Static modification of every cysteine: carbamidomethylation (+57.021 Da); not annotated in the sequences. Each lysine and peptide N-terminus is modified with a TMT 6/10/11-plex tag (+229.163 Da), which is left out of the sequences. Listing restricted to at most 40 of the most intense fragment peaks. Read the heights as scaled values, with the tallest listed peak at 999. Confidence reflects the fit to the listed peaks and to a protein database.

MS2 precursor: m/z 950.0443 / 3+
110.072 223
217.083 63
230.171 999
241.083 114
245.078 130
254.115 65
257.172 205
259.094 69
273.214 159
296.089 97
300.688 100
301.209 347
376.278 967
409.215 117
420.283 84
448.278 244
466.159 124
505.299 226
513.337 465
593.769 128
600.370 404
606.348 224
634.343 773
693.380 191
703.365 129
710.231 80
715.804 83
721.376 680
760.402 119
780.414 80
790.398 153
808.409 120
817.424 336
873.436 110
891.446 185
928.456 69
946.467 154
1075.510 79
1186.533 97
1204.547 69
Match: AFGESST(ph)ES(ph)DEDEEEGCSHK
Estimated probability: 80%
Alternative assignments: AFGESS(ph)TES(ph)DEDEEEGCSHK [10%]
Measured neutral mass: 2847.111 Da
Ion assignments for the first candidate:
mz,ion
110.072,H immonium
217.083,internal ES
230.171,whole tag
241.083,internal EE-H2O
245.078,internal DE
257.172,y2^2
259.094,internal EE
273.214,a1
300.688,y3^2
301.209,b1
376.278,y1
409.215,y5^2
420.283,a2
448.278,b2
505.299,b3
513.337,y2
593.769,y8-H2O^2
600.370,y3
606.348,a4
634.343,b4
693.380,a5
703.365,b5-H2O
715.804,y10-H2O^2
721.376,b5
760.402,y4
780.414,a6
790.398,b6-H2O
808.409,b6
817.424,y5
891.446,b7-H3PO4
928.456,y6-H2O
946.467,y6
1075.510,y7
1186.533,y8-H2O
1204.547,y8

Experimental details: In terms of species, the sample is from Mus musculus. Conditions of this sample: strain: C57BL/6J; material: pancreatic islets.